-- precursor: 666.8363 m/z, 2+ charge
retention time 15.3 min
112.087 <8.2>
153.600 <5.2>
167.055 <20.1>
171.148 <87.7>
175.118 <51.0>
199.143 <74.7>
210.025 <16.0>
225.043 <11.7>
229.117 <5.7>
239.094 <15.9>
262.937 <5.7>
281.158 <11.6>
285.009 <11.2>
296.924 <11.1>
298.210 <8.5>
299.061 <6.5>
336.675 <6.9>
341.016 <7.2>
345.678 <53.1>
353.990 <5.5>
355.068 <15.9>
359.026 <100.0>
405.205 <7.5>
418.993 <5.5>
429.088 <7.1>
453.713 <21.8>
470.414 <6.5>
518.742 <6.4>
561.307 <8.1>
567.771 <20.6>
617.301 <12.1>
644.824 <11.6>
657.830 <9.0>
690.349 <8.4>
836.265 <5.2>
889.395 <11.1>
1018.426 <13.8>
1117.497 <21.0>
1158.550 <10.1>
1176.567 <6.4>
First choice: VVVETDERTER [0.99]
Modifications: none
Monoisotopic mass: 1331.6681 Da
Error: -7.5 ppm
Explained intensity: 60%
Backbone bonds with an ion: 8 of 10
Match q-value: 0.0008
Taxon: Nitrospira moscoviensis
Stretches of unproven order: T5-D6, T9-E10
Peak annotations:
immonium R-17	112.09
a2	171.15
y1	175.12
b2	199.14
VE internal	229.12
b3	298.21
y5-18^2	336.68
y5^2	345.68
y3	405.21
y7^2	453.71
y4	561.31
y9^2	567.77
y10^2	617.30
p-18^2	657.83
y5	690.35
y7-17	889.40
y8-17	1018.43
y9-17	1117.50
b10	1158.55

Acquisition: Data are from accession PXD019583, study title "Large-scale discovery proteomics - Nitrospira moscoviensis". Derived from Nitrospira moscoviensis. Experimental condition: run type: fraction series; strain: M-1; genome: NZ_CP011801.1; material: cells; medium: NOB mineral salts medium with nitrite; setting: membrane bioreactor, steady state; extract: soluble protein fraction, high pH reversed-phase fractionated; fraction: high pH fraction 1. Digestion was done with trypsin. Instrument for these spectra: Q Exactive.